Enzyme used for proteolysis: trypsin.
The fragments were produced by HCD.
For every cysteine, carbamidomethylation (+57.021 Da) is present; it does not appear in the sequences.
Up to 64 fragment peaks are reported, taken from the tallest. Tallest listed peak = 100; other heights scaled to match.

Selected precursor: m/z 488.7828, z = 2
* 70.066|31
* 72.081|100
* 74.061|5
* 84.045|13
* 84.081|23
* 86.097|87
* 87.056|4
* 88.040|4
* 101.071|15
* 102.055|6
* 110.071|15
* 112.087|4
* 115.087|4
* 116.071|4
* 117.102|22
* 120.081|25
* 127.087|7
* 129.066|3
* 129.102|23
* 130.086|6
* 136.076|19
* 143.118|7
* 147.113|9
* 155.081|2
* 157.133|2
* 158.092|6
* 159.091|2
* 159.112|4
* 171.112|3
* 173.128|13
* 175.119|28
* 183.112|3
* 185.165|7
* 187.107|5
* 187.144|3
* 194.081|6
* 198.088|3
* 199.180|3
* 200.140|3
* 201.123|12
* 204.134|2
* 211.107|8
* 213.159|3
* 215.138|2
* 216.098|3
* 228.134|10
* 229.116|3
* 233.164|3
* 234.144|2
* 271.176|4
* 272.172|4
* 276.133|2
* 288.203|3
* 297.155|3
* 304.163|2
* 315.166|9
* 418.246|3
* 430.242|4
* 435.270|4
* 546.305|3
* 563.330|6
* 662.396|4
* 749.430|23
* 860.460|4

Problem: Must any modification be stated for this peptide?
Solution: Modifications to report: none.

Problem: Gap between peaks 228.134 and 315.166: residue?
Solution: The gap comes to 87.032. The residue that fits is serine (S), residue mass 87.032.

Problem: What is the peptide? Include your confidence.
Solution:
* VQSVQFIR | very strong, 99%

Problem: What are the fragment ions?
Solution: 72.081 imm V | 84.045 imm Q-NH3 | 86.097 imm L/I | 101.071 imm Q | 112.087 imm R-NH3 | 120.081 imm F | 158.092 y1-NH3 | 159.112 int SV-CO | 175.119 y1 | 187.107 int SV | 198.088 int QS-H2O | 200.140 a2 | 211.107 b2-NH3 | 216.098 int QS | 228.134 b2 | 271.176 y2-NH3 | 276.133 int QF | 288.203 y2 | 297.155 b3-H2O | 315.166 b3 | 418.246 y3-NH3 | 430.242 y7-H2O++ | 435.270 y3 | 546.305 y4-NH3 | 563.330 y4 | 662.396 y5 | 749.430 y6 | 860.460 y7-NH3